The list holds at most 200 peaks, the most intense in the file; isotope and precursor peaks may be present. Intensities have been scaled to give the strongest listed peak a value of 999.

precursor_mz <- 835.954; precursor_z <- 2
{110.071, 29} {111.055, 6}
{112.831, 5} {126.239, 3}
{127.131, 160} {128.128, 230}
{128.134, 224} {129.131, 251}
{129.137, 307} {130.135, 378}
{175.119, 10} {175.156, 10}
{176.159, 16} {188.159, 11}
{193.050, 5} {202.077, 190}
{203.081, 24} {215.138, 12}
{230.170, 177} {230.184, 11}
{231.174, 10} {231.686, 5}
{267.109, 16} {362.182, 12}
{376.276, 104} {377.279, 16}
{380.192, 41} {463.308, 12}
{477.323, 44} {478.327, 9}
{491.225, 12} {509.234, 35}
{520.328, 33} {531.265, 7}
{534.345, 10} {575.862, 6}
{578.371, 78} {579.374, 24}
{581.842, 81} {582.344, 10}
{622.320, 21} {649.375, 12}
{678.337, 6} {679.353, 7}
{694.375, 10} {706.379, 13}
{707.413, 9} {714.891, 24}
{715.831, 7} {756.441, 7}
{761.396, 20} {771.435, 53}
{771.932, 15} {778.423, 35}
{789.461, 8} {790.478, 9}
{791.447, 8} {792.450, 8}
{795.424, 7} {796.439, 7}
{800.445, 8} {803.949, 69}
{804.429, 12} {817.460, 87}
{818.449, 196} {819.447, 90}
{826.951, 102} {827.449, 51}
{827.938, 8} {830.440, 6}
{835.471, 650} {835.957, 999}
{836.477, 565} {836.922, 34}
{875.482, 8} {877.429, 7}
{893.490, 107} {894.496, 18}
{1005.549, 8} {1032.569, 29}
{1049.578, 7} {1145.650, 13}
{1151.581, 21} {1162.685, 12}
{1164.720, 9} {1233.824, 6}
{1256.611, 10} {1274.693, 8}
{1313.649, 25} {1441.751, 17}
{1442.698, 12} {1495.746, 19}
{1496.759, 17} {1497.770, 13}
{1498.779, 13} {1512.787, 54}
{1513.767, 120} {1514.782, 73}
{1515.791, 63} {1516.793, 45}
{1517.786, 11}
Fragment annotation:
immonium H	110.071
reporter ion	127.131
reporter ion	128.128
reporter ion	128.134
reporter ion	129.131
reporter ion	129.137
reporter ion	130.135
a2	215.138
intact tag	230.170
intact tag+i	231.174
b3-H2O	362.182
y1	376.276
y1+i	377.279
b3	380.192
y2	463.308
b4-H2O	491.225
b4	509.234
y3	520.328
y8²⁺	581.842
y8²⁺+i	582.344
b5	622.320
y4	649.375
y10-NH3²⁺	706.379
y10²⁺	714.891
b6-NH3	761.396
y11²⁺	771.435
y11²⁺+i	771.932
b6	778.423
y5	796.439
precursor-H2O²⁺	826.951
precursor-H2O²⁺+i	827.449
precursor²⁺	835.957
y6	893.490
y6+i	894.496
y7-NH3	1032.569
y8-NH3	1145.650
b9	1151.581
y8	1162.685
y9-NH3	1274.693
Peptide: ELHEIRPFEGSK(tmt) [99%]
Calculated monoisotopic mass: 1669.8991 Da; Intensity explained: 57%; Bonds covered: 11 of 11; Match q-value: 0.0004; Precursor neutral mass: 1669.893 Da; Residues whose order the peaks leave open: none

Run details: Taxon: Chryseobacterium sp. P567. The sample: strain: WX1; material: cells; time: 24 h; medium: doxycycline degradation medium. Cleaved with trypsin. Instrument = Orbitrap Exploris 480; fragmentation = HCD.